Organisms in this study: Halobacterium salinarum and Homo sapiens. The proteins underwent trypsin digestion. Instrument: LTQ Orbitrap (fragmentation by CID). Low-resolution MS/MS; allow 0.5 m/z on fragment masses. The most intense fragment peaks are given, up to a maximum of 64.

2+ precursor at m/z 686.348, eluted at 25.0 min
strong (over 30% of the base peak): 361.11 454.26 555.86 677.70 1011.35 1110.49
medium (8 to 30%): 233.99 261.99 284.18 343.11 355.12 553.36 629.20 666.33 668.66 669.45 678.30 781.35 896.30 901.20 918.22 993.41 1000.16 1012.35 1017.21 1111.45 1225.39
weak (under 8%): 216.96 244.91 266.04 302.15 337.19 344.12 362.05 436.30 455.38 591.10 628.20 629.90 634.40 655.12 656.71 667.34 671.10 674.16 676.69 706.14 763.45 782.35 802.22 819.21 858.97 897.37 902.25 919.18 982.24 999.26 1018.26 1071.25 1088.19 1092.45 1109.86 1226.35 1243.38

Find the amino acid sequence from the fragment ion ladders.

Precursor m/z 686.348 at 2+ works out to 1370.681 Da neutral mass.

y series (read from the C-terminus; start 19.018, water plus a proton):
y2 284.18: +265.16 = maybe H + K/Q; order not shown
y3 355.12: +70.94 = A
y4 454.26: +99.14 = V
y5 553.36: +99.10 = V
y6 666.33: +112.97 = L/I
y7 781.35: +115.02 = D
y8 896.30: +114.95 = D
y9 1011.35: +115.05 = D
y10 1110.49: +99.14 = V
Gap from the last y ion to MH+: 261.20 = maybe F + N, or M(+15.99) + N; order not shown

b series, N-terminal residue first, counted from a proton (1.007):
b2 261.99: +260.98 = maybe F + N, or M(+15.99) + N; order not shown
b3 361.11: +99.12 = V
b5 591.10: +229.99 = maybe D + D, or E + T, or M + V; order not shown
b6 706.14: +115.04 = D
b7 819.21: +113.07 = L/I
b8 918.22: +99.01 = V
b9 1017.21: +98.99 = V
b11 1225.39: +208.18 = maybe A + H; order not shown
Gap between the last b ion and the whole peptide (MH+, less water): 128.29 = K/Q

The complement of y 284.18 lies 136.87 from b 1225.39: H

These steps get as far as <gap 260.98>VDDDLVVAH(K/Q), leaving the gaps open. L = Leu or Ile.

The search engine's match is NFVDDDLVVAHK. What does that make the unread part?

260.98 Da is NF, whose residues add up to 261.111.
The whole peptide comes to 1370.683 Da, against 1370.681 measured.

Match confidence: 99%
Annotated peaks: 284.18 [y2], 355.12 [y3], 454.26 [y4], 553.36 [y5], 666.33 [y6], 781.35 [y7], 896.30 [y8], 1011.35 [y9], 1110.49 [y10], 555.86 [y10 2+], 629.20 [y11 2+], 261.99 [b2], 361.11 [b3], 591.10 [b5], 706.14 [b6], 819.21 [b7], 918.22 [b8], 1017.21 [b9], 1225.39 [b11], 266.04 [y2-H2O], 337.19 [y3-H2O], 436.30 [y4-H2O], 763.45 [y7-H2O], 993.41 [y9-H2O], 1092.45 [y10-H2O], 244.91 [b2-NH3], 343.11 [b3-H2O], 802.22 [b7-NH3], 901.20 [b8-NH3], 999.26 [b9-H2O], 1071.25 [b10-NH3], 233.99 [a2], 677.70 [parent-H2O 2+], 362.05 [b3 isotope], 455.38 [y4 isotope], 667.34 [y6 isotope], 782.35 [y7 isotope], 897.37 [y8 isotope], 902.25 [b8-NH3 isotope], 919.18 [b8 isotope], 1012.35 [y9 isotope], 1018.26 [b9 isotope], 1111.45 [y10 isotope], 1226.35 [b11 isotope]